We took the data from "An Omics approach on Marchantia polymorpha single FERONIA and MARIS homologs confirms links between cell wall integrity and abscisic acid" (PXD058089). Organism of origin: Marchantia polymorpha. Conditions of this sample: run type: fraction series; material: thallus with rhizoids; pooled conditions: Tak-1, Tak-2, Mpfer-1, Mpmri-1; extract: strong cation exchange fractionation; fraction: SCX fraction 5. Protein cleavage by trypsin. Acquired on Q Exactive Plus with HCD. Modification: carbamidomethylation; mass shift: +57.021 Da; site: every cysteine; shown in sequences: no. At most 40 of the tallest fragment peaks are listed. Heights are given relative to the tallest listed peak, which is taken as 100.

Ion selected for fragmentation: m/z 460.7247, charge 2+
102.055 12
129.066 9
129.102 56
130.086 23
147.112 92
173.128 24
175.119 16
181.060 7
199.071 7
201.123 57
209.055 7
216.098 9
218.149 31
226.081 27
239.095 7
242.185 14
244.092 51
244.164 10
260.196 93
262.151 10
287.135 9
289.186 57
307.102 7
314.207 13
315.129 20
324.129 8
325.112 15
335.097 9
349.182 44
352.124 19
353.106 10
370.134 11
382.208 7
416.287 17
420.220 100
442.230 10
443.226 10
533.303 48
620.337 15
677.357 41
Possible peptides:
1) ENGSLASSR | 0.99
PTMs: none
Chemical formula: C35H61N13O16
Mass error: -1.2 ppm
Bond coverage: 7 of 8
Taxon: Marchantia polymorpha
Order not shown by the fragments: E1-N2
Marked peaks:
102.055 12 a1
129.066 9 n/a
129.102 56 n/a
130.086 23 n/a
147.112 92 n/a
173.128 24 n/a
175.119 16 y1
181.060 7 n/a
199.071 7 n/a
201.123 57 n/a
209.055 7 n/a
216.098 9 a2
218.149 31 n/a
226.081 27 b2-18
239.095 7 n/a
242.185 14 n/a
244.092 51 b2
244.164 10 n/a
260.196 93 n/a
262.151 10 y2
287.135 9 n/a
289.186 57 n/a
307.102 7 n/a
314.207 13 n/a
315.129 20 n/a
324.129 8 n/a
325.112 15 n/a
335.097 9 n/a
349.182 44 y3
352.124 19 n/a
353.106 10 n/a
370.134 11 b4-18
382.208 7 n/a
416.287 17 n/a
420.220 100 y4
442.230 10 n/a
443.226 10 n/a
533.303 48 y5
620.337 15 y6
677.357 41 y7